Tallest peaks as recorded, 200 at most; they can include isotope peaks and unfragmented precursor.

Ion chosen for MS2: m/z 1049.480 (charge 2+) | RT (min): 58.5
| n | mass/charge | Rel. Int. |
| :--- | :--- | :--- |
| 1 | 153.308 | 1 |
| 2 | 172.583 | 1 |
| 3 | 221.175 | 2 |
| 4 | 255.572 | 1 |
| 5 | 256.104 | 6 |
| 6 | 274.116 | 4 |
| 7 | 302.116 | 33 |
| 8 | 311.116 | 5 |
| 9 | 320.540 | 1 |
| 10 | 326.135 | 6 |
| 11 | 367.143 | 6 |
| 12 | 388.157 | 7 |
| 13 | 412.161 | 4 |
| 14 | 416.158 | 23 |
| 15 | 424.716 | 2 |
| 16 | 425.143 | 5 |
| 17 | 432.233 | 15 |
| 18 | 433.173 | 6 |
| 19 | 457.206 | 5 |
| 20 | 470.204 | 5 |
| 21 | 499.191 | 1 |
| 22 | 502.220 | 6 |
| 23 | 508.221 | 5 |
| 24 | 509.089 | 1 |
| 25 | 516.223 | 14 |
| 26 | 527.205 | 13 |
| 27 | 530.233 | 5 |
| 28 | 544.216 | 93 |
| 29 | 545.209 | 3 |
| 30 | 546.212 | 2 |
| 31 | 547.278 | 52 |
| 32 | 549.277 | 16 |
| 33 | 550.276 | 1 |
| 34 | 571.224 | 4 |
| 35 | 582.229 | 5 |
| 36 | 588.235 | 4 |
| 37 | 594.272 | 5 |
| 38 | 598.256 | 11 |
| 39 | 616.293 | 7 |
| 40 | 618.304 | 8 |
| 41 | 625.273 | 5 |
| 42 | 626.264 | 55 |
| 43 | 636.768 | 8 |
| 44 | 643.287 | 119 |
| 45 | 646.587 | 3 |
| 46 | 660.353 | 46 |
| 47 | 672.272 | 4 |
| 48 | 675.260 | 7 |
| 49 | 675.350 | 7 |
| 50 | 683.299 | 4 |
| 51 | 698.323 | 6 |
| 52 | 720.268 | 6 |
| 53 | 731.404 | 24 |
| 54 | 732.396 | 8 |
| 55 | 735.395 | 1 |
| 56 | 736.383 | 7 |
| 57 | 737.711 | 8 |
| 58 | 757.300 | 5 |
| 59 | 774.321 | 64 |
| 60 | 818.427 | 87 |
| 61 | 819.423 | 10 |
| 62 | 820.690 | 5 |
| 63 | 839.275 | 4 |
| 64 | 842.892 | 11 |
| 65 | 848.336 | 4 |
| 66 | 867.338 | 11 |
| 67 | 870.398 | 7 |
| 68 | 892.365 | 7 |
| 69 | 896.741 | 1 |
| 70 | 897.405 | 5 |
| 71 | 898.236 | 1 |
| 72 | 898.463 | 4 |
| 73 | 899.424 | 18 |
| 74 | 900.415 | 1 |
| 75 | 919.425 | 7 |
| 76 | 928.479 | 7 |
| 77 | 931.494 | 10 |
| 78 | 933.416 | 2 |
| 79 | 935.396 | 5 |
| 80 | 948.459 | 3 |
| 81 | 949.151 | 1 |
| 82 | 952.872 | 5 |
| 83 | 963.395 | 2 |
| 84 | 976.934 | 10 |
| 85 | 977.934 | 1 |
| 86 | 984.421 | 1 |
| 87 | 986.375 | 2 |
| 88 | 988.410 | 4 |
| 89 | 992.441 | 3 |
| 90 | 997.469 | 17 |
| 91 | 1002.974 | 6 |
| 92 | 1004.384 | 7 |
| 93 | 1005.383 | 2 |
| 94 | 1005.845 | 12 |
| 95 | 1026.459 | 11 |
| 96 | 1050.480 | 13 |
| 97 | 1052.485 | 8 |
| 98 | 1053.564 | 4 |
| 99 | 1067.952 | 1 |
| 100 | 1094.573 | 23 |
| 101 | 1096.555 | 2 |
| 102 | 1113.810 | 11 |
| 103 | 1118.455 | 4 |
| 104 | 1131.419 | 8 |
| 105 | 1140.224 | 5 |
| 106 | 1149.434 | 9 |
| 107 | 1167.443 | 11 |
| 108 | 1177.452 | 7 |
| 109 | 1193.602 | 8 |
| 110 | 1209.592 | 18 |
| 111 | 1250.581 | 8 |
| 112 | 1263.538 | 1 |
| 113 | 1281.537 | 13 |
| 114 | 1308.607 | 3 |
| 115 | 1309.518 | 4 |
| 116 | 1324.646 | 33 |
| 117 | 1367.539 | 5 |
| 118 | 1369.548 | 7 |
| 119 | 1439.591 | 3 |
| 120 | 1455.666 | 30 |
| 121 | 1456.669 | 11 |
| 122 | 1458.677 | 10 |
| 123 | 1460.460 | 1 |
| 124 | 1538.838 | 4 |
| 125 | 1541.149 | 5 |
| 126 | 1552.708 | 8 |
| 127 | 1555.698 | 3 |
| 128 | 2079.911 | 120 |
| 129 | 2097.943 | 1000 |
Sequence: DWGGQVMDDYLSAIDDVAK
Conf.: 99%
Bonds covered: 13 of 18 | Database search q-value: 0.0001 | Protein match: Dipeptidyl aminopeptidase/acylaminoacyl peptidase (SAMN05444388_111135, A0A1M5THK4) | Location: 459-477 | Protein's organism: Flavobacterium johnsoniae | Precursor neutral mass: 2096.945 Da
Peak assignments: 274.116 = a2, 302.116 = b2, 416.158 = b4, 516.223 = a5, 544.216 = b5, 547.278 = y5, 625.273 = b6-H2O, 626.264 = b6-NH3, 643.287 = b6, 660.353 = y6, 731.404 = y7, 757.300 = b7-NH3, 774.321 = b7, 818.427 = y8, 819.423 = y8 M+1, 870.398 = y16^2+, 931.494 = y9, 986.375 = b9-H2O, 1004.384 = b9, 1005.383 = b9 M+1, 1094.573 = y10, 1149.434 = b10-H2O, 1167.443 = b10, 1209.592 = y11, 1324.646 = y12, 1367.539 = b12, 1455.666 = y13, 1456.669 = y13 M+1, 2097.943 = parent

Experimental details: Sample origin: Flavobacterium johnsoniae. enzyme=trypsin. Acquisition was done on timsTOF Pro.